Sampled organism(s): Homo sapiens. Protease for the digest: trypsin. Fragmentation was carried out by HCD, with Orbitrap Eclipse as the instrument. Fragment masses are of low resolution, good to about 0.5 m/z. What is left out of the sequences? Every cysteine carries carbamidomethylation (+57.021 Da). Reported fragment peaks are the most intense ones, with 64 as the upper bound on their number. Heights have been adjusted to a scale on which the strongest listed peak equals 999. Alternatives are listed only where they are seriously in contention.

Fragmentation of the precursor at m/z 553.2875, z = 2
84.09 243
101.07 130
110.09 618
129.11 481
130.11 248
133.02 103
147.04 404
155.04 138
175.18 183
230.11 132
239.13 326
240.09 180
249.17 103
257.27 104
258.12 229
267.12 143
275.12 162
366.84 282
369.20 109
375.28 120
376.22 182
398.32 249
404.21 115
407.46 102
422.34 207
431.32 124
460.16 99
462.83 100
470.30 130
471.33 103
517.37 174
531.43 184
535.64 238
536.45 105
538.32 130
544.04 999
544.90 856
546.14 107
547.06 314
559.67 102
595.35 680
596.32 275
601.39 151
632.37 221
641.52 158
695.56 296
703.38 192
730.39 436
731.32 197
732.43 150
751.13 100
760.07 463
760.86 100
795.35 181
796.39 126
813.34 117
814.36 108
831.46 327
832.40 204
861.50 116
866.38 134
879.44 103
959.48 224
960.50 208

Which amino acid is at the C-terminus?
K, that is, lysine.

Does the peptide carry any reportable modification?
Nope.

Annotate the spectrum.
- y1, 147.04
- y2, 275.12
- y3, 376.22
- b4, 470.30
- b5, 601.39
- b6, 730.39
- b7, 831.46
- b8, 959.48
- y2-H2O, 257.27
- y2-NH3, 258.12
- b7-H2O, 813.34
- a1, 129.11
- parent-H2O++, 544.04
- b6 iso1, 731.32
- b7 iso1, 832.40

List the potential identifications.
{"RIAEMETQK": 0.99}

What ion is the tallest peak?
m/z 544.04: parent-H2O++, the whole peptide after loss of water.